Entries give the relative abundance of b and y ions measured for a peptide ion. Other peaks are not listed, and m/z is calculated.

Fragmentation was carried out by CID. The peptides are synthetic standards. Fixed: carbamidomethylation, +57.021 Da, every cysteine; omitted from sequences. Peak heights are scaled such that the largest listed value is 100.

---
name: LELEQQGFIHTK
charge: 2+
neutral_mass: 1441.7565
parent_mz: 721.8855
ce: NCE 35
mz_array: [243.134,248.160,356.218,385.219,485.261,498.303,544.280,598.309,600.822,613.319,645.372,648.833,665.344,702.393,741.378,798.399,830.452,945.468,958.510,1058.552,1087.553,1195.611,1200.637,1296.658,1329.680]
intensity_array: [21,10,10,28,11,25,7,1,100,8,15,3,15,68,8,5,32,13,35,19,34,30,21,11,1]
ion: ["b2","y2","b3","y3","b4","y4","y9(2+)","b10(2+)","y10(2+)","b5","y5","b11(2+)","y11(2+)","y6","b6","b7","y7","b8","y8","b9","y9","b10","y10","b11","y11"]

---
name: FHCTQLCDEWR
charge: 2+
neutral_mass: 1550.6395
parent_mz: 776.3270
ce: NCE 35
mz_array: [285.135,361.198,383.153,394.181,445.165,474.197,490.241,546.213,554.248,596.232,605.268,634.263,674.271,689.271,702.793,765.298,787.356,878.383,947.386,1006.441,1062.413,1107.489,1191.456,1267.519,1377.535,1404.578]
intensity_array: [38,14,5,1,16,1,14,4,2,1,9,3,9,1,35,19,7,24,6,12,15,38,15,100,4,1]
ion: ["b2","y2","y5(2+)","b6(2+)","b3","b7(2+)","y3","b4","y8(2+)","b9(2+)","y4","y9(2+)","b5","b10(2+)","y10(2+)","y5","b6","y6","b7","y7","b8","y8","b9","y9","b10","y10"]

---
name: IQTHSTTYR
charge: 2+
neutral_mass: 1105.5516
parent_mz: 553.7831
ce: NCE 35
mz_array: [175.119,242.150,284.148,338.182,343.198,382.688,385.196,433.212,439.230,466.727,480.257,497.241,540.278,567.289,627.310,668.336,764.369,865.416,932.447,993.475]
intensity_array: [4,17,2,3,17,13,1,24,7,1,11,13,24,6,49,2,33,100,19,2]
ion: ["y1","b2","b5(2+)","y2","b3","y6(2+)","b7(2+)","y7(2+)","y3","b8(2+)","b4","y8(2+)","y4","b5","y5","b6","y6","y7","b8","y8"]

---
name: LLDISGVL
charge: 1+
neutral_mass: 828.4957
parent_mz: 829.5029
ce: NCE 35
mz_array: [288.192,342.202,375.224,455.286,488.308,542.318,599.340,603.335,698.408,716.419]
intensity_array: [1,6,2,5,3,7,13,3,100,1]
ion: ["y3","b3","y4","b4","y5","b5","b6","y6","b7","y7"]

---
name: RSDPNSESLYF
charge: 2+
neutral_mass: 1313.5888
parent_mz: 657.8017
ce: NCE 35
mz_array: [244.140,329.150,329.151,359.167,437.188,442.234,456.220,529.266,570.263,575.262,745.340,786.338,859.383,873.370,956.436,986.454,1071.463,1149.517]
intensity_array: [1,37,37,3,2,2,2,7,3,100,1,12,1,7,2,74,1,9]
ion: ["b2","y2","b6(2+)","b3","b8(2+)","y3","b4","y4","b5","b10(2+)","y6","b7","y7","b8","y8","b9","y9","b10"]

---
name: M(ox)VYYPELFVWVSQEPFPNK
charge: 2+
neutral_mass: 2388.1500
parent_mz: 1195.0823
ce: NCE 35
mz_array: [358.208,410.174,505.277,523.269,573.238,602.330,616.309,670.291,731.372,739.377,795.919,799.333,859.431,860.441,908.967,912.417,946.463,990.499,1045.531,1059.486,1072.030,1121.565,1158.554,1231.611,1330.679,1344.633,1443.702,1477.747,1530.734,1590.832,1658.792,1719.874,1787.835,1816.927,1884.888,1979.990]
intensity_array: [4,13,2,1,12,21,1,1,6,1,1,3,6,1,8,18,44,13,29,21,6,2,50,70,32,14,30,35,7,6,5,5,16,100,1,18]
ion: ["y3","b3","y4","y9(2+)","b4","y5","y10(2+)","b5","y6","y12(2+)","y13(2+)","b6","y7","y14(2+)","y15(2+)","b7","y8","y16(2+)","y9","b8","y17(2+)","y18(2+)","b9","y10","y11","b10","b11","y12","b12","y13","b13","y14","b14","y15","b15","y16"]

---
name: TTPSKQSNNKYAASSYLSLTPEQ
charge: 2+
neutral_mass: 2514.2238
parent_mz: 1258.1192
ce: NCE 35
mz_array: [373.172,387.187,474.219,515.282,587.304,625.312,643.341,674.336,696.349,730.373,779.393,783.381,787.420,844.416,864.913,893.436,921.455,950.483,958.459,964.971,1021.513,1037.515,1065.029,1072.037,1086.554,1108.545,1120.563,1124.547,1157.072,1185.085,1195.584,1207.595,1249.617,1266.621,1320.654,1391.691,1429.685,1478.723,1557.780,1565.755,1671.822,1728.819,1785.865,1841.903,1872.897,1928.935]
intensity_array: [21,1,27,1,2,3,7,10,1,2,1,1,10,5,2,2,8,7,8,6,27,5,4,100,22,1,3,6,80,55,5,4,2,2,29,41,6,18,6,13,6,22,3,46,10,10]
ion: ["y3","b4","y4","b5","y5","b11(2+)","b6","y6","b13(2+)","b7","y14(2+)","b15(2+)","y7","b8","b16(2+)","y16(2+)","b17(2+)","y8","b9","b18(2+)","b19(2+)","y9","y19(2+)","b20(2+)","b10","y20(2+)","b21(2+)","y10","y21(2+)","b22(2+)","y11","y22(2+)","b11","y12","b12","b13","y13","b14","y14","b15","y15","b16","y16","b17","y17","b18"]

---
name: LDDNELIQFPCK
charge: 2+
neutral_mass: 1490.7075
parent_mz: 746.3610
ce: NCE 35
mz_array: [229.118,307.143,344.145,404.196,453.249,458.188,517.771,551.265,574.792,587.231,632.306,679.323,689.819,700.315,792.407,813.399,905.491,941.457,1034.534,1088.526,1148.577,1185.579,1263.604,1345.609,1378.631]
intensity_array: [1,7,4,73,2,5,1,100,1,23,6,100,3,25,56,27,50,42,11,48,5,1,6,7,1]
ion: ["b2","y2","b3","y3","y7(2+)","b4","y8(2+)","y4","y9(2+)","b5","y10(2+)","y5","y11(2+)","b6","y6","b7","y7","b8","y8","b9","y9","b10","y10","b11","y11"]

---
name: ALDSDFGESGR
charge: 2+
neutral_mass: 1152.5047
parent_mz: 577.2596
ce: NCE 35
mz_array: [175.119,185.128,232.140,300.155,319.172,326.656,384.170,387.187,448.215,485.199,502.214,505.237,541.741,649.283,652.305,706.304,767.332,835.347,854.364,922.379,969.391,979.400,1082.475]
intensity_array: [2,15,5,15,27,1,1,8,11,18,31,61,7,29,55,5,27,20,37,6,100,1,1]
ion: ["y1","b2","y2","b3","y3","y6(2+)","y7(2+)","b4","y4","y9(2+)","b5","y5","y10(2+)","b6","y6","b7","y7","b8","y8","b9","y9","b10","y10"]